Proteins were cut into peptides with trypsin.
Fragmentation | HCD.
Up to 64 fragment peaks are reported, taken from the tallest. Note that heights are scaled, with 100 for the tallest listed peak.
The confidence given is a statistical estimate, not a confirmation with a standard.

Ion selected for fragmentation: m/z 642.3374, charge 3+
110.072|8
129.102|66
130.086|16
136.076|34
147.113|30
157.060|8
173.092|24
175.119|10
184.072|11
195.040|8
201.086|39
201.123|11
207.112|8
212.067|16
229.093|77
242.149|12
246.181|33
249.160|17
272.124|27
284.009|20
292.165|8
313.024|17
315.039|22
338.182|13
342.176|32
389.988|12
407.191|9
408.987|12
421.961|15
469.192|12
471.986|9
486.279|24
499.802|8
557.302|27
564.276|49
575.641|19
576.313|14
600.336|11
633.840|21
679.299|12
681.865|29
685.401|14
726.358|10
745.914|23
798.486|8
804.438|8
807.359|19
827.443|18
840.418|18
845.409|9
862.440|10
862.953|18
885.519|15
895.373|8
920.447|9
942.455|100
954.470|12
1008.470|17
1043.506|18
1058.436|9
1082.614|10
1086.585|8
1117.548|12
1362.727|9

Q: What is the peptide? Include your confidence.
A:
* AEAYKYIDITRPEEVK: almost certain, 99%

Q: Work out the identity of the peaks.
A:
129.102: y1-H2O
130.086: y1-NH3
136.076: imm Y
147.113: y1
173.092: a2
201.086: b2
246.181: y2
272.124: b3
486.279: y8 2+
575.641: y14 3+
600.336: y10 2+
681.865: y11 2+
745.914: y12 2+
827.443: y13 2+
840.418: b14 2+
862.953: y14 2+
1086.585: y9
1362.727: y11